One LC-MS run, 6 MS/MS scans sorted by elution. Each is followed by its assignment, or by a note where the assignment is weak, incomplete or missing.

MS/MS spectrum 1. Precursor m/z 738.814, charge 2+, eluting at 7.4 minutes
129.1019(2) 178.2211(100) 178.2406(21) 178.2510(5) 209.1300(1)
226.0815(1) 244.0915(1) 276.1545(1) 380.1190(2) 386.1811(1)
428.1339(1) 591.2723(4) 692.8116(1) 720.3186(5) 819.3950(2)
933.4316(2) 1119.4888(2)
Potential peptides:
- ENNGENVESNNEK (prob. 0.90)
Cleavages seen: 7 of 12
Observed mass: 1475.613 Da
Annotation: 129.1019 y1-H2O+ | 226.0815 b2-H2O+ | 244.0915 b2+ | 276.1545 y2+ | 591.2723 y5+ | 720.3186 y6+ | 819.3950 y7+ | 933.4316 y8+ | 1119.4888 y10+

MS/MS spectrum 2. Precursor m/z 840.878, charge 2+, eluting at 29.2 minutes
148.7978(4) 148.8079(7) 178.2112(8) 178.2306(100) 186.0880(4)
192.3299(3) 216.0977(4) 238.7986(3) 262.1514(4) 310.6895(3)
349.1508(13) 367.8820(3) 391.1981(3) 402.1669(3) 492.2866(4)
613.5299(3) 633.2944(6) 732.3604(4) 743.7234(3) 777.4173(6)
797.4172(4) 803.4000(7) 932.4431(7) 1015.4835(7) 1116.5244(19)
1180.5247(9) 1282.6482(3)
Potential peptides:
- ADTNVTM(ox)EAVQNESR (prob. 0.99)
Cleavages seen: 8 of 14
Observed mass: 1679.741 Da
Annotation: 262.1514 y2+ | 391.1981 y3+ | 402.1669 b4+ | 633.2944 y5+ | 732.3604 y6+ | 803.4000 y7+ | 932.4431 y8+ | 1015.4835 y9-CH4SO+ | 1116.5244 y10-CH4SO+ | 1180.5247 y10+

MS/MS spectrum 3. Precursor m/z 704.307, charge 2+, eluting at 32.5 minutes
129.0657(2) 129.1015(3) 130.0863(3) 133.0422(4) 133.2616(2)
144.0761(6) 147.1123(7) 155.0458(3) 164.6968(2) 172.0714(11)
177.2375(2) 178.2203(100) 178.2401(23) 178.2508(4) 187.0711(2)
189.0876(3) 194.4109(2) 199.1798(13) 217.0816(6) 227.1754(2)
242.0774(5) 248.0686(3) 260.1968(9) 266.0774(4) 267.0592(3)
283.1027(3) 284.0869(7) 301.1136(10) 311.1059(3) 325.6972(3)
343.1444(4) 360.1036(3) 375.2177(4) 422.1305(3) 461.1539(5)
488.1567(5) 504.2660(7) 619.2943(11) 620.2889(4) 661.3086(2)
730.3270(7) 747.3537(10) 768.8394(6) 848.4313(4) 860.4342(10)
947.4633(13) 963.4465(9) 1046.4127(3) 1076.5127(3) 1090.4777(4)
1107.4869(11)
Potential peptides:
- NGEC(cam)SLQDEDLK (prob. 0.99)
Cleavages seen: 10 of 11
Observed mass: 1406.599 Da
Annotation: 129.1015 y1-H2O+ | 130.0863 y1-NH3+ | 133.0422 imm. C(cam) | 144.0761 a2+ | 147.1123 y1+ | 155.0458 b2-NH3+ | 172.0714 b2+ | 260.1968 y2+ | 283.1027 b3-H2O+ | 284.0869 b3-NH3+ | 301.1136 b3+ | 360.1036 internal DED | 375.2177 y3+ | 504.2660 y4+ | 619.2943 y5+ | 730.3270 y6-NH3+ | 747.3537 y6+ | 860.4342 y7+ | 947.4633 y8+ | 1090.4777 y9-NH3+ | 1107.4869 y9+

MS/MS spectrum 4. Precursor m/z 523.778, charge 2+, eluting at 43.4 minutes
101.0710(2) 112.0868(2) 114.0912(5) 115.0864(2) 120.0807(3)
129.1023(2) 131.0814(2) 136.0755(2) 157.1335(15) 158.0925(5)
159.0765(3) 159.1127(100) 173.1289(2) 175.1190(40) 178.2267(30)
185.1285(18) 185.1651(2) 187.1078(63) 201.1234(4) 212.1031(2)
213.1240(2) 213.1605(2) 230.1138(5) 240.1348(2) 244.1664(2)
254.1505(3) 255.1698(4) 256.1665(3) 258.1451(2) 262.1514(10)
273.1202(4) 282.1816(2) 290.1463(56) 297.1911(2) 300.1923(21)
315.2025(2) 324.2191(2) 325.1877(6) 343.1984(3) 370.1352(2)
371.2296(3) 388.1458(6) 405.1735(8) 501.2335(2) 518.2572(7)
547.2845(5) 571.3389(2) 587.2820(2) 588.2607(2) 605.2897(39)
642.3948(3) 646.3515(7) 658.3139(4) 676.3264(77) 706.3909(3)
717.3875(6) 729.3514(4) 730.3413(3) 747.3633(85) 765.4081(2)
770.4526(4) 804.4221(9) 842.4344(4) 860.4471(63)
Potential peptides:
- SVLAASIDDR (prob. 0.99)
Cleavages seen: 8 of 9
Observed mass: 1045.541 Da
Annotation: 112.0868 imm. R-NH3 | 131.0814 internal AS-CO | 157.1335 internal LA-CO | 158.0925 y1-NH3+ | 159.0765 internal AS | 159.1127 a2+ | 173.1289 internal SI-CO | 175.1190 y1+ | 185.1285 internal LA | 185.1651 internal VL-CO | 187.1078 b2+ | 201.1234 internal SI | 212.1031 internal AAS-H2O | 213.1605 internal VL | 230.1138 internal AAS | 256.1665 internal LAA | 273.1202 y2-NH3+ | 282.1816 b3-H2O+ | 290.1463 y2+ | 300.1923 b3+ | 343.1984 internal LAAS | 371.2296 b4+ | 388.1458 y3-NH3+ | 405.1735 y3+ | 501.2335 y4-NH3+ | 518.2572 y4+ | 587.2820 y5-H2O+ | 588.2607 y5-NH3+ | 605.2897 y5+ | 658.3139 y6-H2O+ | 676.3264 y6+ | 729.3514 y7-H2O+ | 730.3413 y7-NH3+ | 747.3633 y7+ | 842.4344 y8-H2O+ | 860.4471 y8+

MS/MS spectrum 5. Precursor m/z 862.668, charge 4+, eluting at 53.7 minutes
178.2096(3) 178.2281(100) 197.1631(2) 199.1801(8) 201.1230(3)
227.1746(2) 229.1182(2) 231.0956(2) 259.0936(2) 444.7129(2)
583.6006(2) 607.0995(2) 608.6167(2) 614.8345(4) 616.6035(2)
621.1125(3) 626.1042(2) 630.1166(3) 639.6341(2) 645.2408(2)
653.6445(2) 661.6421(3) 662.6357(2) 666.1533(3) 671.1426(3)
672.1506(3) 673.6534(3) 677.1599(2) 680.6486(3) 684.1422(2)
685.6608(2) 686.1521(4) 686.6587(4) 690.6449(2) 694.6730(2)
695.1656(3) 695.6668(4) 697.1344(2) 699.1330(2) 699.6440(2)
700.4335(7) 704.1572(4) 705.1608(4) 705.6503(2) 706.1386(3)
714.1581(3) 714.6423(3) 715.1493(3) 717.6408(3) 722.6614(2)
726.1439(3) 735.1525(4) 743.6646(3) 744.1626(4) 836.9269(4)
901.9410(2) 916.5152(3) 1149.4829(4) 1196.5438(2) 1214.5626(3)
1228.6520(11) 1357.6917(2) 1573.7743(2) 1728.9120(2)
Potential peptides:
- ESSTEEVKPSASIATEEVSEEPNTSEPQVTKK (prob. 0.60)
- none of these (prob. 0.40)
Observed mass: 3446.643 Da
Annotation: 614.8345 y11++ | 645.2408 b6-H2O+ | 700.4335 y6+ | 836.9269 y15++ | 916.5152 y8+ | 1214.5626 b12-H2O+ | 1228.6520 y11+ | 1357.6917 y12+ | 1573.7743 y14+

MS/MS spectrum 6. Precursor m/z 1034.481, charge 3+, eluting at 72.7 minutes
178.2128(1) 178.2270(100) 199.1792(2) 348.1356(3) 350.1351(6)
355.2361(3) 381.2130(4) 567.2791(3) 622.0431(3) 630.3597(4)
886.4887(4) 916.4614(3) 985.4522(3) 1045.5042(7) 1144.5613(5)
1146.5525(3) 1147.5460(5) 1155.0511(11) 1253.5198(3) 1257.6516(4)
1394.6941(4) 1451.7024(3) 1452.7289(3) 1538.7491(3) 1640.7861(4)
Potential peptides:
- ADYVNTEPNQGC(cam)LTSGHLVEGNDNVIER (prob. 0.90)
Cleavages seen: 10 of 27
Observed mass: 3100.421 Da
Annotation: 350.1351 b3+ | 630.3597 y5+ | 916.4614 y8+ | 1045.5042 y9+ | 1144.5613 y10+ | 1146.5525 y21-NH3++ | 1155.0511 y21++ | 1257.6516 y11+ | 1394.6941 y12+ | 1451.7024 y13+ | 1538.7491 y14+

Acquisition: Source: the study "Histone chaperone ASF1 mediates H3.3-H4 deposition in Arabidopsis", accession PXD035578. Organism of origin: Arabidopsis thaliana. Recorded for this sample: strain: Col-0; method: IP-MS, 140 min gradient, Orbitrap. The proteins had been digested by trypsin. The peptide ions were fragmented by HCD.